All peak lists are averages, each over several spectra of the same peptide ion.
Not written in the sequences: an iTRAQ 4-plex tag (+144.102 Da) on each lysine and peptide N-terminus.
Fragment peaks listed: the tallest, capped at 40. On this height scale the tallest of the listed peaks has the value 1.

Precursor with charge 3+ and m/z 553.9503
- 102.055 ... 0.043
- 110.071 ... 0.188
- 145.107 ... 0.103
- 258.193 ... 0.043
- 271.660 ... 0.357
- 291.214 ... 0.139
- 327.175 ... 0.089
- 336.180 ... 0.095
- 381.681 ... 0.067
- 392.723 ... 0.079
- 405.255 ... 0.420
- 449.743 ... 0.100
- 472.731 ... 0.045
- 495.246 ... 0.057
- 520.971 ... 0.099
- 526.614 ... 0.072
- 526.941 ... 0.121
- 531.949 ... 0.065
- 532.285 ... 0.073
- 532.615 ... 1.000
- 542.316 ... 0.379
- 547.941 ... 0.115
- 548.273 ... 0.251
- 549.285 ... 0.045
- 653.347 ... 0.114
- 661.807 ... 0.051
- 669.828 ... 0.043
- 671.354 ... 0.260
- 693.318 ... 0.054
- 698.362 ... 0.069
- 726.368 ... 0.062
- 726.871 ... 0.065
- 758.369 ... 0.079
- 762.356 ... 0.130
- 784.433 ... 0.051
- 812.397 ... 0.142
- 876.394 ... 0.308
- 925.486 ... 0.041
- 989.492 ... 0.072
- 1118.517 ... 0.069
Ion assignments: [(291.21, "y1+ +K"), (405.26, "y2+ +N"), (542.32, "y3+ +H"), (271.66, "y3++"), (671.35, "y4+ +E"), (336.18, "y4++"), (784.43, "y5+ +I"), (392.72, "y5++"), (449.74, "y6++ +N"), (258.19, "b1+ +I"), (762.36, "b5+"), (876.39, "b6+ +N"), (989.49, "b7+ +I"), (1118.52, "b8+ +E"), (653.35, "y4-H2O+"), (327.18, "y4-H2O++"), (693.32, "y10-NH3++"), (698.36, "b5-CH4SO+"), (812.40, "b6-CH4SO+"), (925.49, "b7-CH4SO+"), (532.62, "p-CH4SO+++"), (547.94, "p-H2O+++"), (548.27, "p-NH3+++"), (102.06, "E immonium"), (110.07, "H immonium"), (145.11, "intact tag")]
Best hit: IQM(+15.99)NDNIEHNK, 99%
PTMs: oxidation on M3
Elemental formula: C63[13C]6H114N20[15N]2O23S
Intensity explained: 83%
Bonds covered: 7 of 10
Residues whose order the peaks leave open: Q2-D5

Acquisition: Sample from Plasmodium falciparum. Note that fragmentation was by HCD.